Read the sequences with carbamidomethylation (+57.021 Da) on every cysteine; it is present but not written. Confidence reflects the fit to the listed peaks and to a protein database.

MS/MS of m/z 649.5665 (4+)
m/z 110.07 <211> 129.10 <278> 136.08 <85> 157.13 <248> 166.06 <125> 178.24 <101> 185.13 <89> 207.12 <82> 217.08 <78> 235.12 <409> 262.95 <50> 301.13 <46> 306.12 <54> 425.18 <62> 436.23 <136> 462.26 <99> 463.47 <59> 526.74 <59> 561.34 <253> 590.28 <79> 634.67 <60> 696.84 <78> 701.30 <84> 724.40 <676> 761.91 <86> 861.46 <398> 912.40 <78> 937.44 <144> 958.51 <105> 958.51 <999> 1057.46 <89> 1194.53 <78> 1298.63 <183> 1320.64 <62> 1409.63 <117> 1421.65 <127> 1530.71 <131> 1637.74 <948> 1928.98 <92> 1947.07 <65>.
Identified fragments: 561.34 (y5) | 724.40 (y6) | 861.46 (y7) | 958.51 (y8) | 1530.71 (y14) | 217.08 (b2) | 937.44 (b8) | 1409.63 (b13) | 1637.74 (b15) | 207.12 (internal PH-CO) | 235.12 (internal PH) | 110.07 (imm H) | 136.08 (imm Y)
Candidate: TDLNHENLKGGDDLDPHYVLSSR, 0.90
Molecular formula: C110H171N33O40
Monoisotopic mass: 2594.2361 Da
Precursor error: +0.3 ppm
Intensity explained: 63%
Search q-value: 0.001
From protein: Creatine kinase M-type (CKM, P00563)
Location: 108-130
Protein's organism: Oryctolagus cuniculus
Precursor neutral mass: 2594.237 Da

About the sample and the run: Sample details: material: aldolase protein. Cleavage enzyme: trypsin. For these spectra the fragmentation method was HCD.